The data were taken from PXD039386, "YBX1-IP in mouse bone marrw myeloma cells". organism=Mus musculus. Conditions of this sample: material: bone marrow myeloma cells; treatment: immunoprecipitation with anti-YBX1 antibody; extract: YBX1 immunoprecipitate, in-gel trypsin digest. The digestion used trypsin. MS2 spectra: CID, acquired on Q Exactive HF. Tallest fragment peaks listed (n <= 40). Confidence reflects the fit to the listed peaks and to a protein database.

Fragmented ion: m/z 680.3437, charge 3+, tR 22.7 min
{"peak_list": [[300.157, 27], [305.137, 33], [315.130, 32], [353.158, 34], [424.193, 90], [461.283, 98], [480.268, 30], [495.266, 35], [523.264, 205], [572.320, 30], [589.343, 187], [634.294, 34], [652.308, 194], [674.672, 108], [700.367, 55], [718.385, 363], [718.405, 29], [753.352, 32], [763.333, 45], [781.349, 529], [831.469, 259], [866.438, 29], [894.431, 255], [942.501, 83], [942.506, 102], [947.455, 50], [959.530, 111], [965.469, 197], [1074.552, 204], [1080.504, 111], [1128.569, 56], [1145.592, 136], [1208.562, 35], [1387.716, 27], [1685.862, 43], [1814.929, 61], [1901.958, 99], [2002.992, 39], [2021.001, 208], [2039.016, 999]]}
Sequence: HSQAVEELADQLEQTK(+57.02)R, moderate
Measured neutral mass: 2038.009 Da
Ion assignments: internal-AVE = 300.16 | internal-ADQ = 315.13 | b3 = 353.16 | b4 = 424.19 | y3 = 461.28 | y7(2+) = 480.27 | a5 = 495.27 | b5 = 523.26 | y4-NH3 = 572.32 | y4 = 589.34 | b6-H2O = 634.29 | b6 = 652.31 | precursor-NH3(3+) = 674.67 | y5 = 718.39 | a7 = 753.35 | b7-H2O = 763.33 | b7 = 781.35 | y6 = 831.47 | a8 = 866.44 | b8 = 894.43 | y7-NH3 = 942.50 | b9-H2O = 947.46 | y7 = 959.53 | b9 = 965.47 | y8 = 1074.55 | b10 = 1080.50 | y9-NH3 = 1128.57 | y9 = 1145.59 | b11 = 1208.56 | y11 = 1387.72 | y15 = 1814.93 | y16 = 1901.96 | precursor = 2039.02